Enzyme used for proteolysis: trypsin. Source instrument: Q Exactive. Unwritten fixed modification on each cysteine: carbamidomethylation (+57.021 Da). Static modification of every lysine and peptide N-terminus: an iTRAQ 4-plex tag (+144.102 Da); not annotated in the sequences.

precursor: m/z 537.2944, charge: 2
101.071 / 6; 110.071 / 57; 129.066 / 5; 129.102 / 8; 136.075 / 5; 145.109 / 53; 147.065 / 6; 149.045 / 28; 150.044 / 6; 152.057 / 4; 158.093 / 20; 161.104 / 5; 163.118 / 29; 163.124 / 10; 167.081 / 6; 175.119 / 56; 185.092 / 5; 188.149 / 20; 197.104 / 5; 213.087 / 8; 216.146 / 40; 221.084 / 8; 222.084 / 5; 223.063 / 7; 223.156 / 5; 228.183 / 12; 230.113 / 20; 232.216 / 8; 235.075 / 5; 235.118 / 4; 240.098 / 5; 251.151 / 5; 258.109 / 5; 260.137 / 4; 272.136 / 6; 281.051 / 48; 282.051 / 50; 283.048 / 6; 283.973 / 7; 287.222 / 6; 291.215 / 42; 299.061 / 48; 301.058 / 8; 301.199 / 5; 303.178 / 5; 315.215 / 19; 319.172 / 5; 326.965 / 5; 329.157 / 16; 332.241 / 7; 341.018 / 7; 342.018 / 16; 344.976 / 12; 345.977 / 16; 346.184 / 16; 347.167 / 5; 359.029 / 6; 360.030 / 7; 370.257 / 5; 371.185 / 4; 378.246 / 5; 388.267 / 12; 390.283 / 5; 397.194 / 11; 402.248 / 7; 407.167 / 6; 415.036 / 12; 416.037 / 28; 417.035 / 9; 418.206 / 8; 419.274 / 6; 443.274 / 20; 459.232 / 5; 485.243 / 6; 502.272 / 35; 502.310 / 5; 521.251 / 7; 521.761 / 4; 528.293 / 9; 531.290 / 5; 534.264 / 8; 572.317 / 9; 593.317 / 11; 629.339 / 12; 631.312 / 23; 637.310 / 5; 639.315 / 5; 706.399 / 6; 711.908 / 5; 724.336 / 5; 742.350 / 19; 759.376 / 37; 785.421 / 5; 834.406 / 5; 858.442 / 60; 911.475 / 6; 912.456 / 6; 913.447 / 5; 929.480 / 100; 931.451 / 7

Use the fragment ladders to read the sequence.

Precursor neutral mass is 1072.574 Da (m/z 537.2944, charge state 2+).

For the y series, read from the C-terminus and start from water plus a proton (19.018):
y1 175.119: +156.101 = R
y? 346.184: +171.065 = possibly G + N (order not shown)
y? 502.272: +156.088 = possibly R, or G + V (order not shown)
y? 631.312: +129.040 = E
y? 759.376: +128.064 = Q
y? 858.442: +99.066 = V
Spacing between the final y ion and MH+: 215.14 = A with the terminal +144.10

In the b series, reading runs from the N-terminus and begins at a proton (1.007):
b1 216.146: +215.139 = A with the terminal +144.10
b2 315.215: +99.069 = V
b3 443.274: +128.059 = Q
b4 572.317: +129.043 = E
b5 629.339: +57.022 = G
b? 785.421: +156.082 = possibly R, or G + V (order not shown)
End of the b ladder to MH+ - H2O: 270.15 = possibly N + R (order not shown)

b 629.339 plus y 346.184 differs from the neutral mass plus two protons by 99.07 = V
b 785.421 plus y 346.184 differs from the neutral mass plus two protons by 57.02 = G
b 785.421 plus y 175.119 differs from the neutral mass plus two protons by 114.05 = tentatively N, or G + G

The steps fix AVQEGVG<114.05>R, where a mass stands for residues that they leave open.

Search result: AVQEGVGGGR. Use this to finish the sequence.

114.05: GG, 114.043 by calculation
The peptide's calculated mass is 1072.575 Da.

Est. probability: 0.99
What each peak is:
m/z 175.119: y1
m/z 346.184: y4
m/z 502.272: y6
m/z 631.312: y7
m/z 759.376: y8
m/z 858.442: y9
m/z 216.146: b1
m/z 315.215: b2
m/z 443.274: b3
m/z 572.317: b4
m/z 629.339: b5
m/z 785.421: b7
m/z 158.093: y1-NH3
m/z 272.136: y3-NH3
m/z 329.157: y4-NH3
m/z 485.243: y6-NH3
m/z 742.350: y8-NH3
m/z 371.185: y8-H2O++
m/z 188.149: a1
m/z 287.222: a2
m/z 528.293: precursor-H2O++
m/z 101.071: immonium Q
m/z 145.109: tag ion